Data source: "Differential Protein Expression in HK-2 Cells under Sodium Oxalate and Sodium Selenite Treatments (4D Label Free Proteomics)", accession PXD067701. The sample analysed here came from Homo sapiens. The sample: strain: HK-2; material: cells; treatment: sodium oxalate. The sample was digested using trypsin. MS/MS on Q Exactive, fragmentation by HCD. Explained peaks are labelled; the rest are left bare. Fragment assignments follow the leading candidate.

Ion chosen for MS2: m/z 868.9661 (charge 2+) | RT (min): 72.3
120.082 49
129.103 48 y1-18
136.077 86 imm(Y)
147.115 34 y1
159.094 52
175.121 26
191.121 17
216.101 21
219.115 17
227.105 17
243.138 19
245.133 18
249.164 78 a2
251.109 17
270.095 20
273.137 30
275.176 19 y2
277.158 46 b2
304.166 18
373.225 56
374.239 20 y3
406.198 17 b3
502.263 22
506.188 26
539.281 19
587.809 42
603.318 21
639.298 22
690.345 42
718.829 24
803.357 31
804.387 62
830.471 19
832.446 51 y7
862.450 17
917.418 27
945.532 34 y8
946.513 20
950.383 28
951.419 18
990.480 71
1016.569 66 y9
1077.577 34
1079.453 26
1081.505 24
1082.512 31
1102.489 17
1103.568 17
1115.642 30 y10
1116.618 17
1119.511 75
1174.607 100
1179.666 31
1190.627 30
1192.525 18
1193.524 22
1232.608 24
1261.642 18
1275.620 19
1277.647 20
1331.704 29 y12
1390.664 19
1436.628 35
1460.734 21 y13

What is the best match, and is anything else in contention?
YLESEVAISEELVQK
ID confidence: 0.99

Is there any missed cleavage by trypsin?
No.

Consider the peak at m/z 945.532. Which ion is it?
m/z 945.532 is due to y8, that is, the last 8 residues (ISEELVQK), charge 1+.

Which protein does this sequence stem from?
Reticulon-4 (RTN4, Q9NQC3), residues 1076 to 1090.